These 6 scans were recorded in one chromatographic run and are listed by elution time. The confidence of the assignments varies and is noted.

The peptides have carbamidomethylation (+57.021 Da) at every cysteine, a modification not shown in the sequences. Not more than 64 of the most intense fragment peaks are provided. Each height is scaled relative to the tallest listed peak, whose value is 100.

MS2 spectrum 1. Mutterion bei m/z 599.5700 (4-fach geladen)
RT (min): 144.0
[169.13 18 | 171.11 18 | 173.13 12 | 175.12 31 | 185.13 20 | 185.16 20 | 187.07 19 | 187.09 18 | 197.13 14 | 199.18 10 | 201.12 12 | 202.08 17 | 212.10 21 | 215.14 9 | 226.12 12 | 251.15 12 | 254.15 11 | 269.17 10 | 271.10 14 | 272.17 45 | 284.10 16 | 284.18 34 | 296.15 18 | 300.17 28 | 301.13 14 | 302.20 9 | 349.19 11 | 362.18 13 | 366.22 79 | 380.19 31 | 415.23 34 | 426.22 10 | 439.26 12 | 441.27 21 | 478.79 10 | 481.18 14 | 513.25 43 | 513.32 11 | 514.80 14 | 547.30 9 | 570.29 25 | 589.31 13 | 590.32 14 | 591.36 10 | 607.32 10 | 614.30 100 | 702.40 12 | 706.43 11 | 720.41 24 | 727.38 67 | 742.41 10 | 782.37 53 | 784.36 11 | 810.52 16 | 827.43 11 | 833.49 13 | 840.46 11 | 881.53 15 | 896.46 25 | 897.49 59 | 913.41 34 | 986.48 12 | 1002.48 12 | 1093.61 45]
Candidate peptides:
1) IWNSSLQTNKEPVGILTSNHR isolated at M+1 | 85%
2) something unlisted | 15%
PTMs: none
Matched peaks:
175.12	y(1)+
254.15	internal-PVG
272.17	a(2)+
300.17	b(2)+
426.22	y(3)+
513.25	y(4)+
547.30	y(10)++
614.30	y(5)+
727.38	y(6)+
897.49	y(8)+
1093.61	y(10)+

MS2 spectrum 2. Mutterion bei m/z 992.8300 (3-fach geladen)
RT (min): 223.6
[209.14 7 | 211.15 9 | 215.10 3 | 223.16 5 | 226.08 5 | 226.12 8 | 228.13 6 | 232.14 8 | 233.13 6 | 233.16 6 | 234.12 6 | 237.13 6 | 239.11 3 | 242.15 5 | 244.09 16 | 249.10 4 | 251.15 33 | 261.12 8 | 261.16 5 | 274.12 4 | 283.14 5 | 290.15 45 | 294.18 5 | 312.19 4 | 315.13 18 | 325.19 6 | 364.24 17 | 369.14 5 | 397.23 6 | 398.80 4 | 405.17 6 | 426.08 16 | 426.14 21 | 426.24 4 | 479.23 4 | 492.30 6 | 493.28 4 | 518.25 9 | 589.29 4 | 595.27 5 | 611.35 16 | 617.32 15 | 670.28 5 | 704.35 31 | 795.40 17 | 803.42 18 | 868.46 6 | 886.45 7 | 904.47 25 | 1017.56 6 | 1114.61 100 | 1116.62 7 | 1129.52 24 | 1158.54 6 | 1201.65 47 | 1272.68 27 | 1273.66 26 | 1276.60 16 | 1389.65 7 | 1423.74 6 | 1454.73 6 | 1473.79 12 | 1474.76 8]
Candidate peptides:
1) LHLQSTDYGNFLANEASPLTVSVIDDR isolated at M+1 | 85%
2) LHLQSTDYGNFLAN[+0.9840]EASPLTVSVIDDR | 5%
PTMs: none
Matched peaks (top candidate):
211.15	internal-PL
223.16	a(2)+
226.08	internal-NE-H2O
233.16	internal-FL-CO
242.15	internal-LQ
244.09	internal-NE
251.15	b(2)+
261.16	internal-FL
290.15	y(2)+
294.18	internal-PLT-H2O
312.19	internal-PLT
315.13	internal-ANE
364.24	b(3)+
405.17	y(3)+
492.30	b(4)+
518.25	y(4)+
617.32	y(5)+
704.35	y(6)+
795.40	b(7)+
803.42	y(7)+
904.47	y(8)+
1017.56	y(9)+
1114.61	y(10)+
1129.52	b(10)+
1201.65	y(11)+
1272.68	y(12)+
1276.60	b(11)+

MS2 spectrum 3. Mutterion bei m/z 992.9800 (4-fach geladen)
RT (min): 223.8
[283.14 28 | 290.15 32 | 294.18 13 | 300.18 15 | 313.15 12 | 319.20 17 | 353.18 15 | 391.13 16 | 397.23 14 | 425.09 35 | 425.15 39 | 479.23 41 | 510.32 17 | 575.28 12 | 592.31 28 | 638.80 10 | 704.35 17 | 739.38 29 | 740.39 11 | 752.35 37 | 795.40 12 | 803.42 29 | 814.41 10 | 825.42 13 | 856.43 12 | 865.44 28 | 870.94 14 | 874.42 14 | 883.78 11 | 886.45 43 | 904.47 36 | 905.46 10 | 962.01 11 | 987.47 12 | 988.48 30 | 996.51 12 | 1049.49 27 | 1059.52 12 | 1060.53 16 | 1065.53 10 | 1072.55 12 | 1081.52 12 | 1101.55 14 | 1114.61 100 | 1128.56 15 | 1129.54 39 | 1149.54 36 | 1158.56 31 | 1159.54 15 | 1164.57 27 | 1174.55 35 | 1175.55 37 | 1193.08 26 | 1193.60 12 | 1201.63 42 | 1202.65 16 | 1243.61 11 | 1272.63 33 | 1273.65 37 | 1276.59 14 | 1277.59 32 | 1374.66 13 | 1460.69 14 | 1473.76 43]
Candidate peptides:
1) [+42.0106]-FEDENFILKHTGPGILSMANAGPNTNGSQFFICTAK | 90%
PTMs: acetylation on the N-terminus
Mass error: +0.9 ppm
Matched peaks:
313.15	internal-PNT
319.20	y(3)+
479.23	y(4)+
575.28	y(5)-NH3+
592.31	y(5)+
739.38	y(6)+
870.94	b(15)++
886.45	y(7)+
988.48	precursor-H2O++++
996.51	y(8)-H2O+
1158.56	y(10)+
1164.57	b(21)++
1193.08	b(22)++

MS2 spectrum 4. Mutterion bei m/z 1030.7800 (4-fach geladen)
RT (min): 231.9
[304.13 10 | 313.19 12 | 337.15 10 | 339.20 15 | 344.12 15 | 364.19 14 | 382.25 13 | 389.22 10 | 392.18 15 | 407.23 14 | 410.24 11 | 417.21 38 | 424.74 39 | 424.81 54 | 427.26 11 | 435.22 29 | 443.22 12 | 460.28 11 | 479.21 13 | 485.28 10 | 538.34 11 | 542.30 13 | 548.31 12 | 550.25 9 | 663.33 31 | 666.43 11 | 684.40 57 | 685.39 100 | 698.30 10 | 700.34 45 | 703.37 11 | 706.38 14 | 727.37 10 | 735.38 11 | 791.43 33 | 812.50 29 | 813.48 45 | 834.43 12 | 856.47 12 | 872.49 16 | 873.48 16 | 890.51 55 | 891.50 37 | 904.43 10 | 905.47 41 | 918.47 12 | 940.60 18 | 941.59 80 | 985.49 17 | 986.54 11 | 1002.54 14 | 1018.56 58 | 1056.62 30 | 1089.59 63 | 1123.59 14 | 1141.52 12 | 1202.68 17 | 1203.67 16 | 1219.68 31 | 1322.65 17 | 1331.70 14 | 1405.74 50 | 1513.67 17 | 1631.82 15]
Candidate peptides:
1) LASYLDKVQALEEANNDLENKIQDWYDKKGPAAIQ[+0.9840]K | 99%
PTMs: deamidation on Q35
Mass error: +2.6 ppm
Matched peaks:
313.19	internal-QAL
344.12	internal-NND
364.19	internal-SYL
392.18	internal-YLD
407.23	y(11)+++
417.21	b(4)-H2O+
435.22	b(4)+
443.22	internal-ALEE
460.28	y(4)+
479.21	internal-SYLD
485.28	internal-LENK
548.31	b(5)+
663.33	b(6)+
685.39	y(7)+
703.37	y(12)++
791.43	b(7)+
813.48	y(8)+
872.49	b(8)-H2O+
873.48	b(8)-NH3+
890.51	b(8)+
941.59	y(9)+
985.49	b(18)-H2O++
1002.54	y(17)++
1018.56	b(9)+
1056.62	y(10)+
1089.59	b(10)+
1123.59	y(19)++
1202.68	b(11)+
1219.68	y(11)+
1331.70	b(12)+
1405.74	y(12)+
1631.82	y(14)-NH3+

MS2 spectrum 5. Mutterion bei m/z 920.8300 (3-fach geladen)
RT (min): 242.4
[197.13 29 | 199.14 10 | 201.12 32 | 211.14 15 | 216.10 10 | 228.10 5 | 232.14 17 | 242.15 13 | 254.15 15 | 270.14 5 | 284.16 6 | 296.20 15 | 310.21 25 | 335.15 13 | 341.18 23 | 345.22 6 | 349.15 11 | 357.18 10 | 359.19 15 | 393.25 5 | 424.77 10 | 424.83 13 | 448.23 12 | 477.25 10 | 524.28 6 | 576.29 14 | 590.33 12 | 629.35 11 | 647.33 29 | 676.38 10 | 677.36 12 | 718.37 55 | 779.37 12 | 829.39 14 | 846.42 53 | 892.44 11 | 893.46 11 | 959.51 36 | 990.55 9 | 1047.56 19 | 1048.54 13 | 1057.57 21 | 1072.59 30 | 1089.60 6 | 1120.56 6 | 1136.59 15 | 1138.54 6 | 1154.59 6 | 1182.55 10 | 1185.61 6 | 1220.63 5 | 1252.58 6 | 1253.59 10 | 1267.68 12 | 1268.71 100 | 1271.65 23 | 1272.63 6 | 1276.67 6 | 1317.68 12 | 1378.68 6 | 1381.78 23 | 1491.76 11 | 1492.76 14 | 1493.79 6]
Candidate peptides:
1) ISASLQSQ[+0.9840]SPEHLLPVLIQAAQLCR | 40%
2) ISASLQ[+0.9840]SQSPEHLLPVLIQAAQLCR | 35%
3) ISASLQSQSPEHLLPVLIQAAQLCR isolated at M+1 | 20%
Matched peaks (top candidate):
197.13	internal-PV
201.12	b(2)+
211.14	internal-LP
216.10	internal-QS
242.15	internal-LQ
254.15	b(3)-H2O+
310.21	internal-LPV
335.15	y(2)+
341.18	b(4)-H2O+
359.19	b(4)+
448.23	y(3)+
477.25	internal-PEHL
576.29	y(4)+
590.33	internal-PEHLL
647.33	y(5)+
718.37	y(6)+
829.39	y(7)-NH3+
846.42	y(7)+
959.51	y(8)+
1057.57	b(20)++
1072.59	y(9)+
1136.59	y(20)-NH3++
1268.71	y(11)+
1492.76	b(14)+

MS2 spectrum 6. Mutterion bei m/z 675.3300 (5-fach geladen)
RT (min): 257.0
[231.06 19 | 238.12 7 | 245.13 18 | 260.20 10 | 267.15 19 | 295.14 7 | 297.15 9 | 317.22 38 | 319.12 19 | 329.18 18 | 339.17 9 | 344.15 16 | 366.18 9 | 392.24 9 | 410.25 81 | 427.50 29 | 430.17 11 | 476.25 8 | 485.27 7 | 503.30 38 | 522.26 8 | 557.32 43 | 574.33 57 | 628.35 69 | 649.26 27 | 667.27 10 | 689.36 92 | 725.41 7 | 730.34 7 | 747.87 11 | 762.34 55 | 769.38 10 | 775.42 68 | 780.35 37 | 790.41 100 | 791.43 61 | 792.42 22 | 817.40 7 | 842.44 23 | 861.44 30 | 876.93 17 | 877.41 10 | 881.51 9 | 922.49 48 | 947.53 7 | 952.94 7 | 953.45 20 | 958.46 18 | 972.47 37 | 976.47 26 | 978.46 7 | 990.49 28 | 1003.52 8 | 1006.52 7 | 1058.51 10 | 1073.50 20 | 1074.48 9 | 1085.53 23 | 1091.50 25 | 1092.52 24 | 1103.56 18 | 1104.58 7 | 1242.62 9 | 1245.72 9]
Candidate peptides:
1) NLSQILSDREEIAHNMQSTLDDATDAWGIK isolated at M+1 | 90%
PTMs: none
Matched peaks:
260.20	y(2)+
297.15	b(3)-H2O+
317.22	y(3)+
329.18	internal-LSQ
344.15	internal-LDD
430.17	internal-DAWG
503.30	y(4)+
574.33	y(5)+
689.36	y(6)+
790.41	y(7)+
861.44	y(8)+
958.46	y(9)-H2O+
976.47	y(9)+
990.49	b(17)++
1074.48	y(10)-NH3+
1091.50	y(10)+

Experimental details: Sample origin: Homo sapiens. Conditions of this sample: material: eutopic endometrial stromal cells; method: SILAC spike-in standard, Q Exactive LC-MS/MS. Proteolysis: trypsin. Ion dissociation was performed by HCD.